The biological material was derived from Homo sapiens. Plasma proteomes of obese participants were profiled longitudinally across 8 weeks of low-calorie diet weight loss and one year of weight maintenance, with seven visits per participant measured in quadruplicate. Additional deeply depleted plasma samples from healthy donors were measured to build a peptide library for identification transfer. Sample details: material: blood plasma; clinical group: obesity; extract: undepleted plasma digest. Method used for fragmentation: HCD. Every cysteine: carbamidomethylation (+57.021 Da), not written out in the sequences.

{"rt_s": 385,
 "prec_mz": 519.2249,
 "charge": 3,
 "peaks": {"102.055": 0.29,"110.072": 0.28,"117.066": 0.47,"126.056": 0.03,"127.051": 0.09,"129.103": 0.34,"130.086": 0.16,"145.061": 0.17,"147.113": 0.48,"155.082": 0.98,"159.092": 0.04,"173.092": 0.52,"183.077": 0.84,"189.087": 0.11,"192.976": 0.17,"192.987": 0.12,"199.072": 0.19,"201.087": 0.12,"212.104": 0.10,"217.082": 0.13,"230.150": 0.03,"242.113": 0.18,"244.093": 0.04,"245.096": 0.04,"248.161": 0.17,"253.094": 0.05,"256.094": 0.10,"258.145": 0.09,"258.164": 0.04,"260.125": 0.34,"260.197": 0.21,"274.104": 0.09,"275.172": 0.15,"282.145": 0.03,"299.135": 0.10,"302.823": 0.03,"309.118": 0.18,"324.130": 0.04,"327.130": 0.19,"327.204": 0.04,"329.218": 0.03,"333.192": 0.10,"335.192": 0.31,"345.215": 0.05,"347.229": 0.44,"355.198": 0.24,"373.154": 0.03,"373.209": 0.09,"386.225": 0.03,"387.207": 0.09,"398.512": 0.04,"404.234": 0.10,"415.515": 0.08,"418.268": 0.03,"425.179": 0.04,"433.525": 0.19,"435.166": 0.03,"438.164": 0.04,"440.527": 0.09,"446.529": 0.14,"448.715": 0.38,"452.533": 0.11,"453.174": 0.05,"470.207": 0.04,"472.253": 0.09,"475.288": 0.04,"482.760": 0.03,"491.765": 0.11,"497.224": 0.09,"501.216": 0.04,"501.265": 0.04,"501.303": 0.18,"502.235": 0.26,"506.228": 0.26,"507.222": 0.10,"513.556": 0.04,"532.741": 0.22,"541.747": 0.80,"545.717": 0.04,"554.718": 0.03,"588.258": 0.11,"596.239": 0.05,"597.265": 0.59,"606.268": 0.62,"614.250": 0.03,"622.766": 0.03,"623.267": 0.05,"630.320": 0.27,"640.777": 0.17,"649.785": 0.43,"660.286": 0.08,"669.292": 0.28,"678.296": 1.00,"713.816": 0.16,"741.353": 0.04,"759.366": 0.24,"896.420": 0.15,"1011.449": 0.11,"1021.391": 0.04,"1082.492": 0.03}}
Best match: EAGSEADHEGTHSTK
Assignment confidence: 99%
PTMs: none
Theoretical neutral mass: 1554.6546 Da
Mass error: -1.1 ppm
Intensity explained: 66%
Bond coverage: 13 of 14
Protein's organism: Homo sapiens
Order not fixed by the main ion series: G10-T11
Ion assignments: [(147.113, "y1"), (248.161, "y2"), (335.192, "y3"), (472.253, "y4"), (630.320, "y6"), (759.366, "y7"), (896.420, "y8"), (448.715, "y8^2"), (1011.449, "y9"), (506.228, "y9^2"), (1082.492, "y10"), (541.747, "y10^2"), (606.268, "y11^2"), (649.785, "y12^2"), (433.525, "y12^3"), (678.296, "y13^2"), (452.533, "y13^3"), (713.816, "y14^2"), (201.087, "b2"), (129.103, "y1-H2O"), (130.086, "y1-NH3"), (230.150, "y2-H2O"), (159.092, "y3-H2O^2"), (741.353, "y7-H2O"), (497.224, "y9-H2O^2"), (532.741, "y10-H2O^2"), (597.265, "y11-H2O^2"), (640.777, "y12-H2O^2"), (669.292, "y13-H2O^2"), (183.077, "b2-H2O"), (327.130, "b4-H2O"), (102.055, "a1"), (173.092, "a2"), (513.556, "precursor-NH3^3"), (117.066, "GS-CO internal"), (127.051, "GS-H2O internal"), (145.061, "GS internal"), (189.087, "ST internal"), (199.072, "SE-H2O internal"), (217.082, "SE internal"), (253.094, "DH internal"), (256.094, "GSE-H2O internal"), (274.104, "GSE internal"), (324.130, "ADH internal"), (425.179, "HEGT internal"), (453.174, "EADH internal"), (110.072, "Imm-H")]